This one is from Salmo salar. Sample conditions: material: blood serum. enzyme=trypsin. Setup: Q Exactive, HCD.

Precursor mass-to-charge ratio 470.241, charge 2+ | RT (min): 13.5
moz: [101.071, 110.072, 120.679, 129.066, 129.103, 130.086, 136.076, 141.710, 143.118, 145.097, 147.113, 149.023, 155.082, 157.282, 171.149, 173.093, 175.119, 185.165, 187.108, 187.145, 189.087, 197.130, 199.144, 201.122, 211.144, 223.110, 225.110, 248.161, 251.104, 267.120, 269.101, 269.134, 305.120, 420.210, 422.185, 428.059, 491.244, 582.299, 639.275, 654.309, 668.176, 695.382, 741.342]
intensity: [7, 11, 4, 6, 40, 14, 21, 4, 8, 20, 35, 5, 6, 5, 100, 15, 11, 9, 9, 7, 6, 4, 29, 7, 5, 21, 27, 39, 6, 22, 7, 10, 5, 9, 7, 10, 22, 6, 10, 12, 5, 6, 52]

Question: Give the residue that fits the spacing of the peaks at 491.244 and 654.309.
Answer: Measured gap 163.065 versus residue mass 163.063: a match to tyrosine (Y).

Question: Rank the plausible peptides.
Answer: VVSYAGDTK - near certain, 99%

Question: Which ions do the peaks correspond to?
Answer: y1 (147.113); y2 (248.161); y4 (420.210); y5 (491.244); y6 (654.309); y7 (741.342); b2 (199.144); y1-H2O (129.103); y1-NH3 (130.086); a2 (171.149); internal-AG-CO (101.071); internal-AG (129.066); internal-VS (187.108); internal-SY-CO (223.110); internal-SY (251.104); immonium Y (136.076)

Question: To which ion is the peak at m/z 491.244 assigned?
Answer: The peak at m/z 491.244 is assigned to y5, which represents the last 5 residues (AGDTK), charge 1+.

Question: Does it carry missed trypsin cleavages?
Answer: No missed sites.

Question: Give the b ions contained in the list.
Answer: b2.